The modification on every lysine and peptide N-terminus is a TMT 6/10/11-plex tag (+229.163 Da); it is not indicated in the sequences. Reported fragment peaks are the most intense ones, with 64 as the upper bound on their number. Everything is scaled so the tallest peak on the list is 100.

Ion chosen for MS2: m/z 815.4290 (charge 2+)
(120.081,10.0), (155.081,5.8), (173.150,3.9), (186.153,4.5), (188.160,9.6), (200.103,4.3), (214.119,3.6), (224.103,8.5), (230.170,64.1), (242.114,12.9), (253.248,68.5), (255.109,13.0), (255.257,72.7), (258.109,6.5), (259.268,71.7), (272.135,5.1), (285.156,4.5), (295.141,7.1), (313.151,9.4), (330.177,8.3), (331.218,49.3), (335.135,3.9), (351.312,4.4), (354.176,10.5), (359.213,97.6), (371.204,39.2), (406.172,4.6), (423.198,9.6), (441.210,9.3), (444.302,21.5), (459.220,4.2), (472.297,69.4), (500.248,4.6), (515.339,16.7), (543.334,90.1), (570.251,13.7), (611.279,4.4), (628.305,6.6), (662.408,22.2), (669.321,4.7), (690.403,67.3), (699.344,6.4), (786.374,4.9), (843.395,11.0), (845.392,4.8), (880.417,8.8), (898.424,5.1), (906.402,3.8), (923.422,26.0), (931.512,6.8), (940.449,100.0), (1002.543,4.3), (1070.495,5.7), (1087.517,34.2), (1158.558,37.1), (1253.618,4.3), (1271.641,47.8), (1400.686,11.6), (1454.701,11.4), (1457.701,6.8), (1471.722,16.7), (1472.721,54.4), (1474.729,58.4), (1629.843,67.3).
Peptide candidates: {"ELAFPGSAQEVD[Dehydrated]R": "85%"}
PTMs: dehydration on D12 | Intensity explained: 69% | Cleavages seen: 11 of 12 | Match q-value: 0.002
Peak identities:
y9: 940.449
b1: 359.213
b3: 543.334
b2: 472.297
prec: 1629.843
b4: 690.403
tag ion: 230.170
a1: 331.218
y12: 1271.641
y3: 371.204
y11: 1158.558
y10: 1087.517
y9-NH3: 923.422
a4: 662.408
a2: 444.302
a3: 515.339
internal PGSAQE: 570.251
y2-NH3: 255.109
internal PGS: 242.114
y8: 843.395
y3-NH3: 354.176
imm F: 120.081
internal PGSA: 313.151
internal PGSAQ: 441.210
internal PGS-H2O: 224.103
b7: 931.512
y5: 628.305
internal QE: 258.109
y6: 699.344
internal PG: 155.081
y10-NH3: 1070.495
y2: 272.135
y7: 786.374
y4: 500.248
y5-NH3: 611.279
b8: 1002.543
internal AQ: 200.103
y12-H2O: 1253.618

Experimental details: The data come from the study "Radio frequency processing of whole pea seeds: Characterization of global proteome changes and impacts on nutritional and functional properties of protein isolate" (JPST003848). The sample is from Lathyrus oleraceus subsp. oleraceus. Recorded for this sample: material: seed protein isolate. Digestion of the proteins employed trypsin. Mass spectrometer: Q Exactive.